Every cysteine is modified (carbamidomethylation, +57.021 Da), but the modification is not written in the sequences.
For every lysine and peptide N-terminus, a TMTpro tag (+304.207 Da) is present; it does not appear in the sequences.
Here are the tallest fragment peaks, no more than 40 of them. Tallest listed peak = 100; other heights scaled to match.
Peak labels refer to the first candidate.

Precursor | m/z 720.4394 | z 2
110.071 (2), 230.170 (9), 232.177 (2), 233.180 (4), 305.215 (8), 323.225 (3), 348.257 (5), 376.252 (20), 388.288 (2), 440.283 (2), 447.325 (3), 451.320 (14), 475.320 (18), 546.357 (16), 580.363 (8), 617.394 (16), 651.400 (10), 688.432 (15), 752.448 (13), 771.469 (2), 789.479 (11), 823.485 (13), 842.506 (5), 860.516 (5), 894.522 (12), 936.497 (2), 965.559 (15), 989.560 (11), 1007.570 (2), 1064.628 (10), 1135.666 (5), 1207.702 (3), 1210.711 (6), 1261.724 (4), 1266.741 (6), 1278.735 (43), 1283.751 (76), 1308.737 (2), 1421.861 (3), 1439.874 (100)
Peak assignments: 305.22: cleaved tag; 348.26: a1; 376.25: b1; 447.33: a2; 451.32: y1; 475.32: b2; 546.36: b3; 580.36: y2; 617.39: b4; 651.40: y3; 688.43: b5; 752.45: y4; 771.47: b6-H2O; 789.48: b6; 823.49: y5; 842.51: b7-H2O; 860.52: b7; 894.52: y6; 965.56: y7; 989.56: b8; 1064.63: y8; 1439.87: parent
Interpretation: AVAAATAEK
Est. probability: 0.99
Modified residues: only the fixed ones
Molecular formula: C51[13C]14H112N12[15N]4O19
Calculated monoisotopic mass: 1438.8641 Da
Precursor mass error: +0.1 ppm
Share of listed intensity explained: 65%

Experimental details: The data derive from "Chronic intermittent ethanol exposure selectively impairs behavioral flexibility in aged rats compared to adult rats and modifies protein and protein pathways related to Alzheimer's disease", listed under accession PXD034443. The sample analysed here came from Rattus norvegicus. Experimental condition: material: hippocampus; time: young adult (8 weeks old at start); tmt mix: ethanol gavage and water gavage rats; fraction: 4. Proteins were proteolysed with trypsin. Instrument of acquisition: Q Exactive HF.